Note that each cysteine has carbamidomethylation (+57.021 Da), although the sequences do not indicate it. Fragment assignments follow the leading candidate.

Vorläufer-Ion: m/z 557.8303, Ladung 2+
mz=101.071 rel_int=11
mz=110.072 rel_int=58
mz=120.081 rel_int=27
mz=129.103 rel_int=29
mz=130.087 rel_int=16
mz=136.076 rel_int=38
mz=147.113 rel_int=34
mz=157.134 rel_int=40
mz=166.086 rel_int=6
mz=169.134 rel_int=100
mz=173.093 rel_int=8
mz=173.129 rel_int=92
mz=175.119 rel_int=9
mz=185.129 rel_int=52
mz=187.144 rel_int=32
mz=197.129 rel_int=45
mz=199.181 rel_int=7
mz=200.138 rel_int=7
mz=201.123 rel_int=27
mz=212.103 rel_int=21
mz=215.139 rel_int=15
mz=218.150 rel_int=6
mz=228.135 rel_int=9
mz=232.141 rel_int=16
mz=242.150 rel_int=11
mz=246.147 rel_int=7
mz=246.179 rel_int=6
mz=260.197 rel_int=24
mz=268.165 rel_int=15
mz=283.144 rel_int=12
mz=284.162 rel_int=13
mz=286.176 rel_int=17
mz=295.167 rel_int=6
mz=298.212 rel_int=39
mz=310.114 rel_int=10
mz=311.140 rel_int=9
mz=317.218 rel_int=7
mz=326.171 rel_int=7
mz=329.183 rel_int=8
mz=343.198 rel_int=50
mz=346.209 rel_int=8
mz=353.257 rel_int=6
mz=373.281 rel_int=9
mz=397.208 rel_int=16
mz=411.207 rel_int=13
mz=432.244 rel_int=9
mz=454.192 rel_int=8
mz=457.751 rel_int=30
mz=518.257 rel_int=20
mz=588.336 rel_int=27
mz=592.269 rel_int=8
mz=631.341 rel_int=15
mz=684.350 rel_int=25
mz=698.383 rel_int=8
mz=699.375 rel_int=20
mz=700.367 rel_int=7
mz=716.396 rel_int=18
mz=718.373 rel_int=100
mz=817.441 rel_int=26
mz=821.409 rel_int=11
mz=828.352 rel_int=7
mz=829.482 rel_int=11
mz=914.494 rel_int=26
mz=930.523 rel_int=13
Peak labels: y1 +K (147.113), y2 +V (246.179), y3 +A (317.218), y4 +D (432.244), y6 +GV (588.336), y7 +Q (716.396), y8 +L (829.482), y9 +T (930.523), b2 +LA (185.129), b3 +T (286.176), y1-H2O (129.103), y1-NH3 (130.087), y7-H2O (698.383), y7-NH3 (699.375), b3-H2O (268.165), a2 (157.134), TLQ internal (343.198), immonium Q (101.071)
Proposed peptide: LATLQGVDAVK - 90%
Molecular formula: C49H87N13O16
Matched intensity: 28%
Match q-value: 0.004
Protein's organism: Saccharomyces cerevisiae
Cleavage: one end was not made by the enzyme

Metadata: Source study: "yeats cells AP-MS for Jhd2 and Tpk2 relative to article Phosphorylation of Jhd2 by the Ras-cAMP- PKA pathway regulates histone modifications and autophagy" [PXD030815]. In terms of species, the sample is from Saccharomyces cerevisiae. Recorded for this sample: material: affinity-purified protein complexes from cell lysate; medium: YPD rich medium; time: grown to OD600 1.0; extract: anti-FLAG or IgG bead affinity purification, on-bead trypsin digest. Digestion protease: trypsin. Instrument used: Q Exactive HF. Fragmentation used: HCD.